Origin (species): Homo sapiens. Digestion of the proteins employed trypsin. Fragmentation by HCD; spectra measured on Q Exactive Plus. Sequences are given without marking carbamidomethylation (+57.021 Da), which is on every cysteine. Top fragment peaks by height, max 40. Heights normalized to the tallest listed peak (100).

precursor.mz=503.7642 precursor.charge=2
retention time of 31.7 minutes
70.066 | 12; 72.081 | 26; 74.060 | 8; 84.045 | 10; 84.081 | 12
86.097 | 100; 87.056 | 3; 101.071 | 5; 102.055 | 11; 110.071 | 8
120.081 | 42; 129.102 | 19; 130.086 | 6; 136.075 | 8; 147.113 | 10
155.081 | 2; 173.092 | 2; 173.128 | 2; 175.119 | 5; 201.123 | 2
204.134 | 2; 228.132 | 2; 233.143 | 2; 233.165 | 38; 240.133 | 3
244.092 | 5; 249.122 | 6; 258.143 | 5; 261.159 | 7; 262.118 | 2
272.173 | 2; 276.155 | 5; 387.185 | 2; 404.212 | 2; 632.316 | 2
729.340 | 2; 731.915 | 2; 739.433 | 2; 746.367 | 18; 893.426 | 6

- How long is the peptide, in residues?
  It contains 8 residues.

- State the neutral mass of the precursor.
  Mass (neutral) 1005.514 Da, computed as (m/z − 1.00728) × 2.

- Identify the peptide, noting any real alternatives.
  1. LFNEVQEK 99%

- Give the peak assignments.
  - imm. V, 72.081
- imm. E-H2O, 84.045
- imm. K-NH3, 84.081
- imm. L/I, 86.097
- imm. N, 87.056
- imm. Q, 101.071
- imm. E, 102.055
- imm. F, 120.081
- y1-H2O, 129.102
- y1-NH3, 130.086
- y1, 147.113
- int(VQ), 228.132
- a2, 233.165
- int(NE), 244.092
- y2-H2O, 258.143
- b2, 261.159
- int(FN), 262.118
- y2, 276.155
- y3-NH3, 387.185
- y3, 404.212
- y5, 632.316
- y6-NH3, 729.340
- y6, 746.367
- y7, 893.426